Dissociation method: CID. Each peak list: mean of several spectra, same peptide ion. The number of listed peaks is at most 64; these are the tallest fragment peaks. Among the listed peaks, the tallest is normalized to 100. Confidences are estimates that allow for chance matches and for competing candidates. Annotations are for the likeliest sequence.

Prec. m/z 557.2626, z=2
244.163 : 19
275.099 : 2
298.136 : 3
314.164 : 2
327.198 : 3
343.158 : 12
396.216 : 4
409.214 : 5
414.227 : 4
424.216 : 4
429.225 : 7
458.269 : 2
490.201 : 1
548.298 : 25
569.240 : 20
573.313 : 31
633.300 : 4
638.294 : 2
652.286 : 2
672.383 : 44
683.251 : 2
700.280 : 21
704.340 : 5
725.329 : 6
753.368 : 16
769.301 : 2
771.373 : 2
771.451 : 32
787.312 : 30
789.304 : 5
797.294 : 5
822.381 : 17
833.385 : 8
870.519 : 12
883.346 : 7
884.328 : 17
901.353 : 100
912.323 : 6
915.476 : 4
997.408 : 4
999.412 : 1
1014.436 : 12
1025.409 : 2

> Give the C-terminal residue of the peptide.
Arginine, R.

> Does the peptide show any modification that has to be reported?
Yes, this peptide has carbamidomethylation on C6.

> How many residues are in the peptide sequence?
Length: 9 residues.

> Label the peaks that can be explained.
409.21 is y3, 569.24 is y4, 700.28 is y5, 787.31 is y6, 901.35 is y7, 1014.44 is y8, 327.20 is b3, 414.23 is b4, 683.25 is y5-NH3, 769.30 is y6-H2O, 883.35 is y7-H2O, 884.33 is y7-NH3, 997.41 is y8-NH3, 396.22 is b4-H2O

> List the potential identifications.
VINSMC[+57.0215]SFR
Confidence in the match: 0.99